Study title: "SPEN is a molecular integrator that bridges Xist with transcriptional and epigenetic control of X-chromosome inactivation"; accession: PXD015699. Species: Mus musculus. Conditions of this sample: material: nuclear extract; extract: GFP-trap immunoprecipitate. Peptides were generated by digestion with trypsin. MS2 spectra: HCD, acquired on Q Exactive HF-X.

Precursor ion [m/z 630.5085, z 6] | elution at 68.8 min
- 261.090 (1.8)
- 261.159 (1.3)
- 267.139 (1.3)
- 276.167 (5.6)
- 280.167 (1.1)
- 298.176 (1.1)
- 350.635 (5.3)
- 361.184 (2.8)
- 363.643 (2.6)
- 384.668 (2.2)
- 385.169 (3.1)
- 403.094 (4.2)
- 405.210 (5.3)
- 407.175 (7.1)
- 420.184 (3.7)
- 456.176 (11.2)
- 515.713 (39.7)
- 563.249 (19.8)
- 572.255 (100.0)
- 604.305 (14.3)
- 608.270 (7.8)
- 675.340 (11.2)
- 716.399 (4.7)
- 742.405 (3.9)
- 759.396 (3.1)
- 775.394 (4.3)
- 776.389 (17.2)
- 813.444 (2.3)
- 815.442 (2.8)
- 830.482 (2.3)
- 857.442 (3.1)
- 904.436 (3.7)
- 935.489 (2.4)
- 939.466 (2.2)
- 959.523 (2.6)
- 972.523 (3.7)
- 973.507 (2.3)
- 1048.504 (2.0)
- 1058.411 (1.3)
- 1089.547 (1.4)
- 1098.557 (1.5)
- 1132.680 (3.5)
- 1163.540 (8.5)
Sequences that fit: {"LQEQEHAVLDSVELHLRVPLEKEIPVTAAQETR": "60%"}
Observed mass: 3777.007 Da
Assignments:
| m/z | ion |
|---|---|
| 276.17 | y2 |
| 405.21 | y3 |
| 267.14 | y4^2 |
| 604.31 | y5 |
| 675.34 | y6 |
| 776.39 | y7 |
| 972.52 | y9 |
| 857.44 | y8-H2O |